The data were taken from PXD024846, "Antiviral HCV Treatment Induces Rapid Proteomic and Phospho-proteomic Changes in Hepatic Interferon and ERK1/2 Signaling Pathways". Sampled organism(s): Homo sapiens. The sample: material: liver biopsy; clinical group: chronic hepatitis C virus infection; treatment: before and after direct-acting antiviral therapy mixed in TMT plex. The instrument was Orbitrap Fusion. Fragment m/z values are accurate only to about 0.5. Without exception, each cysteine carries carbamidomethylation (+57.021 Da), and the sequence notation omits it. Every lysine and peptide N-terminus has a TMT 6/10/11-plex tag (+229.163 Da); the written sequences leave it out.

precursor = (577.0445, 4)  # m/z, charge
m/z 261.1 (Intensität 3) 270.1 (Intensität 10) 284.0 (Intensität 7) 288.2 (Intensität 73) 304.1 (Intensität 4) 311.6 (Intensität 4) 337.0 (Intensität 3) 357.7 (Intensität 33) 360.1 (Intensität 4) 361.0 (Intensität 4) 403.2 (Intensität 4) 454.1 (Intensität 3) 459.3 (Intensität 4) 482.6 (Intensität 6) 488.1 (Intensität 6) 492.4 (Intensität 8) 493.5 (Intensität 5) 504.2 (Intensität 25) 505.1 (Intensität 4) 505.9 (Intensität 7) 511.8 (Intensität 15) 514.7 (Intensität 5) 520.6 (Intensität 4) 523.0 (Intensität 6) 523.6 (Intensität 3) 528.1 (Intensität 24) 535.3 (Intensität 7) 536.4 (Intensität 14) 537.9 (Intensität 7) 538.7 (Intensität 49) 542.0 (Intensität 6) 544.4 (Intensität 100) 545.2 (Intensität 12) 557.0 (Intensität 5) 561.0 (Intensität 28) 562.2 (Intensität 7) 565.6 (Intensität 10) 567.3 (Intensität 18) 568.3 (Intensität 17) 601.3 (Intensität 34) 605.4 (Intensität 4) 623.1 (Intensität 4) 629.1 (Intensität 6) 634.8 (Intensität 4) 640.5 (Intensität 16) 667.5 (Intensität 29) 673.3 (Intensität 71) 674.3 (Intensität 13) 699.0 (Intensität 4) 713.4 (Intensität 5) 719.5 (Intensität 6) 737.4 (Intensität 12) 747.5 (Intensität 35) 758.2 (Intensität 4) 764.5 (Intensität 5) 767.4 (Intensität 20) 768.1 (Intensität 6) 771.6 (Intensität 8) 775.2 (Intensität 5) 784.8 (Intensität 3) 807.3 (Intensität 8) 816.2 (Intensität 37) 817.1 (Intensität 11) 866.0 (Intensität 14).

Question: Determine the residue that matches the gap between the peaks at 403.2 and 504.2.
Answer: The residue matching the gap of 101.0 is threonine (T), residue mass 101.0.

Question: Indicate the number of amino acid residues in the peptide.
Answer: Residue count: 18.

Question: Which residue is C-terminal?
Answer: The residue is arginine (R).

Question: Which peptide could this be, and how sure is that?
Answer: ISHM[Oxidation]PSRPELS[Phospho]AVATDLR (confidence 0.85); or ISHM[Oxidation]PS[Phospho]RPELSAVATDLR (confidence 0.15)
The peaks do not settle the modification site.

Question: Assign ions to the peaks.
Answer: [(270.1, "y2-H2O"), (288.2, "y2"), (357.7, "b4++"), (403.2, "y3"), (504.2, "y4"), (505.1, "y4 isotope"), (528.1, "b7++"), (567.3, "b3"), (601.3, "b14+++"), (673.3, "b16+++"), (699.0, "y13-H3PO4++"), (747.5, "y14-H3PO4++ or y13++"), (767.4, "b12-H3PO4++"), (807.3, "b12-H2O++"), (816.2, "b12++"), (866.0, "b13++")]

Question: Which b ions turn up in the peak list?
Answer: b3, b4, b7, b12, b13, b14 and b16.